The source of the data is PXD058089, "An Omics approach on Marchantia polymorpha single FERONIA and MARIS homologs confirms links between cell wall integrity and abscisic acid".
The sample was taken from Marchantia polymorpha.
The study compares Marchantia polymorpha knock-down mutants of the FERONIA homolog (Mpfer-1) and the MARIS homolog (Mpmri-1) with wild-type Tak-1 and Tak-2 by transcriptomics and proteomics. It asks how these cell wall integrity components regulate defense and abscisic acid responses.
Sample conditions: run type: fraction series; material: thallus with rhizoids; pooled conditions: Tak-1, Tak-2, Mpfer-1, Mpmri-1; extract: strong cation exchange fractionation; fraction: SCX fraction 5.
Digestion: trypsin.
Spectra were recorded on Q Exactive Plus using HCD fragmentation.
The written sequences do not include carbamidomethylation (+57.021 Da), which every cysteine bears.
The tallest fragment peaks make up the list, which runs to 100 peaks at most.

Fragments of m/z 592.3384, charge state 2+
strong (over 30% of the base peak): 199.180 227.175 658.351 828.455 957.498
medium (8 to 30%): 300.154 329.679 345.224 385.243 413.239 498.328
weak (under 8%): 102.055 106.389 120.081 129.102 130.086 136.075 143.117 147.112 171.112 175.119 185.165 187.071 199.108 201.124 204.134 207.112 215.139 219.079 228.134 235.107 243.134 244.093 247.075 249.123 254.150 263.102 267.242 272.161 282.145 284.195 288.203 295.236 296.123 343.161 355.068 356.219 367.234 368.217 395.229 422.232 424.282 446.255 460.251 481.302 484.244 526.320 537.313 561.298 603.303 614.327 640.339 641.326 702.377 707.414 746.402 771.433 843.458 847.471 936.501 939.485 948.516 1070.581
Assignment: LLEGLPTDGLR 99%
PTMs: none | Molecular formula: C52H90N14O17 | Precursor mass error: +1.2 ppm | Cleavages seen: 10 of 10 | Protein match: Glycosyltransferase (AXG93_4295s1420, A0A176WAP4) | Residues: 41-51 | Neutral mass: 1182.662 Da | Order not shown by the fragments: none
Labelled peaks:
102.055	immonium E
143.117	int. GL-28
171.112	int. GL
175.119	y1
187.071	int. EG
199.108	int. PT
199.180	a2
215.139	int. LE-28
227.175	b2
243.134	int. LE
282.145	int. LEG-18
288.203	y2
300.154	int. LEG
329.679	y6^2
345.224	y3
356.219	b3
385.243	a4
395.229	b4-18
413.239	b4
460.251	y4
498.328	a5
526.320	b5
561.298	y5
640.339	y6-18
641.326	y6-17
658.351	y6
771.433	y7
828.455	y8
939.485	y9-18
957.498	y9
1070.581	y10